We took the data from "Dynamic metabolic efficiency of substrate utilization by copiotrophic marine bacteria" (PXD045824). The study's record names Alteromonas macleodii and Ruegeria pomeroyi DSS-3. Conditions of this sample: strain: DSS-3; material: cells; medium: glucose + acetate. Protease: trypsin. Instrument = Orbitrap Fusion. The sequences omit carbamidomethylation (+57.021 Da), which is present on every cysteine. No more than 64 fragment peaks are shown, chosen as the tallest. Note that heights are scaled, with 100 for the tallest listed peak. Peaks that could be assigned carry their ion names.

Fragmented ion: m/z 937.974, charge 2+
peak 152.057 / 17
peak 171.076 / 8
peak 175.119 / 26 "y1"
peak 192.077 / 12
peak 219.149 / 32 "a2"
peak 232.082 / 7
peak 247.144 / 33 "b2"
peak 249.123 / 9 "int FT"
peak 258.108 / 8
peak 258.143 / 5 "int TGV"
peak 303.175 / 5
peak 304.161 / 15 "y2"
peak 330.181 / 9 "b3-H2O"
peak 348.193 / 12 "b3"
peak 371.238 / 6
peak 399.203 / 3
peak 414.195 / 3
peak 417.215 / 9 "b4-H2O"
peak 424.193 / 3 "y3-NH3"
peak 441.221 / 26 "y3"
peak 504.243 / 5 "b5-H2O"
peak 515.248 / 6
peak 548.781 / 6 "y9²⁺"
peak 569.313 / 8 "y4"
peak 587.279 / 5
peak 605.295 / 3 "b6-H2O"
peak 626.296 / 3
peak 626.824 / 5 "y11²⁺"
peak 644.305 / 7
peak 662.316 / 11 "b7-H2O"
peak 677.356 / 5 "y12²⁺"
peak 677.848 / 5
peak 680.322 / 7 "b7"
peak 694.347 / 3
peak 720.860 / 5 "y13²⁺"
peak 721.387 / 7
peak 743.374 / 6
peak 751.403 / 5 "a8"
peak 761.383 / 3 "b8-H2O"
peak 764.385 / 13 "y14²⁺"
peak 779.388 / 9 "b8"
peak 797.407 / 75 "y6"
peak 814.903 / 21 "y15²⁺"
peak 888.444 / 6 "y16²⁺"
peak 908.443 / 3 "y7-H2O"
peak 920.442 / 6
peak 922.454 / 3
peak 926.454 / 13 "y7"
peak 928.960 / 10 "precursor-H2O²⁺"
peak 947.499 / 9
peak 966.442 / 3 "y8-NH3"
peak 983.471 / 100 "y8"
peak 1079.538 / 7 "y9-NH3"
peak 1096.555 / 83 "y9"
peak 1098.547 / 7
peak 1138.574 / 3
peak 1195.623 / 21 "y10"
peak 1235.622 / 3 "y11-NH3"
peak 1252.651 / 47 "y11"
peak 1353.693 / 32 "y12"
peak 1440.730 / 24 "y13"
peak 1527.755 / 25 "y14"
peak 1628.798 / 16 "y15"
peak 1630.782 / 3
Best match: VFTSSTGVIGEPMKHER
Estimated confidence: almost certain
Molecular formula: C81H131N23O26S; Theoretical neutral mass: 1873.9356 Da; Intensity explained: 84%; Cleavages seen: 15 of 16; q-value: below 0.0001; Measured neutral mass: 1873.933 Da; Order not fixed by the main ion series: P12-M13